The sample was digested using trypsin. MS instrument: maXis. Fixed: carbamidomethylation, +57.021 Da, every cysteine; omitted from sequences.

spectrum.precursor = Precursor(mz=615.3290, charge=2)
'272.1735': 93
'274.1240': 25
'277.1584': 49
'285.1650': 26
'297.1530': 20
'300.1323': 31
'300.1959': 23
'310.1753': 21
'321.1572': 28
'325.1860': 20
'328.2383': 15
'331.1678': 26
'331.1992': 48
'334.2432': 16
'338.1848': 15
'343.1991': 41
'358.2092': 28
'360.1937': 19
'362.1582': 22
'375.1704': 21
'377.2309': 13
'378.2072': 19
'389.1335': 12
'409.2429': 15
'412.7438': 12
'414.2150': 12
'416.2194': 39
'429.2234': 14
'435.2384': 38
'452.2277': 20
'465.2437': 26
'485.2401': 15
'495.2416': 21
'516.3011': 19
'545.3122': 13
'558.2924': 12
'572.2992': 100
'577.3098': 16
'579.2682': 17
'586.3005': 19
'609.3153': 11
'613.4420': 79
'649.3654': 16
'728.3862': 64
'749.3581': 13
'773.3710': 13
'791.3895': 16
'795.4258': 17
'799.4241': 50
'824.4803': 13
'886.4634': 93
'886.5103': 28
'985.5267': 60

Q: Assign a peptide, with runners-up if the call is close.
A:
1. MLVSAGVHYPR [99%]

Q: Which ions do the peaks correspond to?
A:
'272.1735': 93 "y2"
'274.1240': 25 "?"
'277.1584': 49 "?"
'285.1650': 26 "?"
'297.1530': 20 "?"
'300.1323': 31 "?"
'300.1959': 23 "int(LVS)"
'310.1753': 21 "?"
'321.1572': 28 "?"
'325.1860': 20 "?"
'328.2383': 15 "?"
'331.1678': 26 "?"
'331.1992': 48 "?"
'334.2432': 16 "?"
'338.1848': 15 "?"
'343.1991': 41 "?"
'358.2092': 28 "?"
'360.1937': 19 "?"
'362.1582': 22 "?"
'375.1704': 21 "?"
'377.2309': 13 "?"
'378.2072': 19 "?"
'389.1335': 12 "?"
'409.2429': 15 "?"
'412.7438': 12 "?"
'414.2150': 12 "?"
'416.2194': 39 "?"
'429.2234': 14 "?"
'435.2384': 38 "y3"
'452.2277': 20 "?"
'465.2437': 26 "?"
'485.2401': 15 "?"
'495.2416': 21 "?"
'516.3011': 19 "?"
'545.3122': 13 "?"
'558.2924': 12 "?"
'572.2992': 100 "y4"
'577.3098': 16 "?"
'579.2682': 17 "?"
'586.3005': 19 "?"
'609.3153': 11 "?"
'613.4420': 79 "?"
'649.3654': 16 "?"
'728.3862': 64 "y6"
'749.3581': 13 "?"
'773.3710': 13 "?"
'791.3895': 16 "?"
'795.4258': 17 "b8"
'799.4241': 50 "y7"
'824.4803': 13 "?"
'886.4634': 93 "y8"
'886.5103': 28 "?"
'985.5267': 60 "y9"

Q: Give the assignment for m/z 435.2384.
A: The signal at m/z 435.2384 is annotated y3: the last 3 residues (YPR), charge 1+.

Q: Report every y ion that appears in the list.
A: y2, y3, y4, y6, y7, y8 and y9.

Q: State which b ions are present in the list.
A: b8.

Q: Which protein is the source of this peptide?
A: Beta-galactosidase (LOC123398825, A0A8I7B8P4), residues 69 to 79.